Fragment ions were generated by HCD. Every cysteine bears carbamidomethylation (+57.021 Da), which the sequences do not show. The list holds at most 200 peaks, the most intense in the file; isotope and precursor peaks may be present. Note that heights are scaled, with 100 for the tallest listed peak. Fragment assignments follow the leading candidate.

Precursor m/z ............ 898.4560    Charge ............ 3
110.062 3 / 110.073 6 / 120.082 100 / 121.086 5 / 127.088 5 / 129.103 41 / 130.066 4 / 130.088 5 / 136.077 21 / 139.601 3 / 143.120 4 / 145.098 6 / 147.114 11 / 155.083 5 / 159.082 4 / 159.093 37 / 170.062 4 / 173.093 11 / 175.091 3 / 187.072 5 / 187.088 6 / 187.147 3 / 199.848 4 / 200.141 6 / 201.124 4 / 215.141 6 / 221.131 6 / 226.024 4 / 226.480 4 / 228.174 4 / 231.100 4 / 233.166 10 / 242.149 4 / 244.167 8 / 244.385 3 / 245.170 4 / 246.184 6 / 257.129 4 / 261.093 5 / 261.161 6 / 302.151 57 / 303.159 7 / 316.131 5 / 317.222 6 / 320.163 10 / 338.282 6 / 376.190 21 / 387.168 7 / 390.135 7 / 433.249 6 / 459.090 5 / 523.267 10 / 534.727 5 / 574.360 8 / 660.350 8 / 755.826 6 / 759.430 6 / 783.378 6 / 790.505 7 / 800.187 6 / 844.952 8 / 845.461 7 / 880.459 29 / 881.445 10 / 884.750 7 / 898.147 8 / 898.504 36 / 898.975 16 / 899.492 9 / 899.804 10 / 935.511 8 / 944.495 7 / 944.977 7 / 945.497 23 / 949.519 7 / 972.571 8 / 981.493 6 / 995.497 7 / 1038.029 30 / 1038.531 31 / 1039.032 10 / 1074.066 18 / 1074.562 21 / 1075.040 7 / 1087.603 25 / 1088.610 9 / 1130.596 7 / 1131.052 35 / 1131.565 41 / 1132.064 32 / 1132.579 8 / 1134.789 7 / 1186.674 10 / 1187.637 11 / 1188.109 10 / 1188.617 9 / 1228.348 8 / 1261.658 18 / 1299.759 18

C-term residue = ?
Serine, i.e. S.

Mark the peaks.
imm(F) at 120.082 | imm(F) isotope at 121.086 | a2 at 145.098 | b2-H2O at 155.083 | imm(W) at 159.093 | b2 at 173.093 | int. DA at 187.072 | int. KA at 200.141 | int. VK at 228.174 | int. FL-CO at 233.166 | int. ALG at 242.149 | int. ME at 261.093 | int. FL at 261.161 | b3-H2O at 302.151 | int. WE at 316.131 | b3 at 320.163 | int. FLD at 376.190 | int. AWE at 387.168 | int. MEE at 390.135 | b4 at 433.249 | y6 at 574.360 | y16 2+ at 844.952 | y16 2+ isotope at 845.461 | y17 2+ at 880.459 | y18 2+ at 944.977 | y10 at 972.571 | y19 2+ at 1038.029 | y19 2+ isotope at 1038.531 | y19 2+ 2nd isotope at 1039.032 | y11 at 1087.603 | y11 isotope at 1088.610 | y21 2+ at 1131.052 | y12 at 1186.674 | y13 at 1299.759

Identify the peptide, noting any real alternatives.
* ATFLDAWEAMEELVDEGLVKALGVS (prob. 99%)